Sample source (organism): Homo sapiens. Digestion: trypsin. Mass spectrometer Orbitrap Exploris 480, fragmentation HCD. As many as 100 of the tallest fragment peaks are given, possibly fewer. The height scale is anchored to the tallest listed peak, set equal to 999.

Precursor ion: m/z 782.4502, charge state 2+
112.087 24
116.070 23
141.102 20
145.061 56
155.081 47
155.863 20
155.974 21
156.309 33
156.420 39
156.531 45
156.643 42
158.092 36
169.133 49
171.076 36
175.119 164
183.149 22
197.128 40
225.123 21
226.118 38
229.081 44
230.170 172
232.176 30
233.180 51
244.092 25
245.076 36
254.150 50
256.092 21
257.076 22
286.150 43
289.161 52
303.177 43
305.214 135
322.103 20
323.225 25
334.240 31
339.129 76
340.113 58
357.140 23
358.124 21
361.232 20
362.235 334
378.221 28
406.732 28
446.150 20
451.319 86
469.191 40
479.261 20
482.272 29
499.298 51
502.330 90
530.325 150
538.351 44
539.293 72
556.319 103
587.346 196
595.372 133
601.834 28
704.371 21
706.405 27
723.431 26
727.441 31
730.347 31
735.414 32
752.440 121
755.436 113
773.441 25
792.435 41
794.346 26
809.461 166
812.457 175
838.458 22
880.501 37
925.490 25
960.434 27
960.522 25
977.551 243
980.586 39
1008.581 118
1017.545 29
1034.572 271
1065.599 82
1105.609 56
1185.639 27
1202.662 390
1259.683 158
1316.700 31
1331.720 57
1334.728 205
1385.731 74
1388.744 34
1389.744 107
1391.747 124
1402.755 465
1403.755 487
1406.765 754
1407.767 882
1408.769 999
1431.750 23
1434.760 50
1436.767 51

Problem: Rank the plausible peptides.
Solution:
* (+304.21)-GPAGPAGPVGPVGAR	99%

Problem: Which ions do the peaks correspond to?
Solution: 112.087: Imm-R-NH3, 158.092: y1-NH3, 175.119: y1, 226.118: internal-PAG, 254.150: internal-GPV, 286.150: y3-NH3, 303.177: y3, 305.214: tag ion, 334.240: a1, 362.235: b1, 479.261: internal-PAGPVG, 482.272: y5-NH3, 499.298: y5, 502.330: a3, 530.325: b3, 539.293: y6-NH3, 556.319: y6, 587.346: b4, 601.834: y14 2+, 727.441: a6, 735.414: y8-NH3, 752.440: y8, 755.436: b6, 773.441: precursor-H2O 2+, 792.435: y9-NH3, 809.461: y9, 812.457: b7, 880.501: y10, 960.522: y11-NH3, 977.551: y11, 980.586: a9, 1008.581: b9, 1017.545: y12-NH3, 1034.572: y12, 1065.599: b10, 1105.609: y13, 1185.639: y14-NH3, 1202.662: y14